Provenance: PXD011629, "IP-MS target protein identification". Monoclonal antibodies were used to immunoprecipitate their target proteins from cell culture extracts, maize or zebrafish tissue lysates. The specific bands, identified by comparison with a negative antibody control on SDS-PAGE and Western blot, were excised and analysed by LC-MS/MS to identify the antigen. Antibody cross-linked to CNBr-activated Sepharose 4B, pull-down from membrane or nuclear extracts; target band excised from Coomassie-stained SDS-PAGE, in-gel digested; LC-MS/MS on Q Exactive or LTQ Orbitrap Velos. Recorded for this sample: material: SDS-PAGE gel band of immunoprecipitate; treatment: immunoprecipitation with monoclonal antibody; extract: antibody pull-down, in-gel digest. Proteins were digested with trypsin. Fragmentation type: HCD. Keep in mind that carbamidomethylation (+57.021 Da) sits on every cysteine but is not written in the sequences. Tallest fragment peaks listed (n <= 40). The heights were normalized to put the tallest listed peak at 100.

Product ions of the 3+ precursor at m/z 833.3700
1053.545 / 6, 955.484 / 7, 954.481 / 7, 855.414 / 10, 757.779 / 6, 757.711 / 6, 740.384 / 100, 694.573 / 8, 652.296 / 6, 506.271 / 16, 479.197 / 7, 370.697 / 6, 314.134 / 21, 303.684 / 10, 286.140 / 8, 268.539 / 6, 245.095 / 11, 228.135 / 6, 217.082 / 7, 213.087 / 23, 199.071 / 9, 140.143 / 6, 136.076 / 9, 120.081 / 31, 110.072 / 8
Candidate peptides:
1. EDPDTPM(ox)SFFDFVVDPHSFPR (confidence 0.90)
Monoisotopic mass: 2497.0896 Da; Mass error: -0.6 ppm; Matched intensity: 77%; Bonds covered: 5 of 20; Protein match: Non-structural maintenance of chromosomes element 4 homolog A (NSMCE4A, Q9NXX6); Residues: 280-300; Species: Homo sapiens; Residues whose order the peaks leave open: E1-F12, P16-H17, S18-R21
Identified fragments: 110.072 [imm(H)], 120.081 [imm(F)], 213.087 [DP internal], 217.082 [a2], 245.095 [PM(ox) internal], 314.134 [a3], 370.697 [y6(2+)], 479.197 [PM(ox)SF internal], 506.271 [y4], 740.384 [y6], 855.414 [y7], 954.481 [y8], 955.484 [y8 iso1], 1053.545 [y9]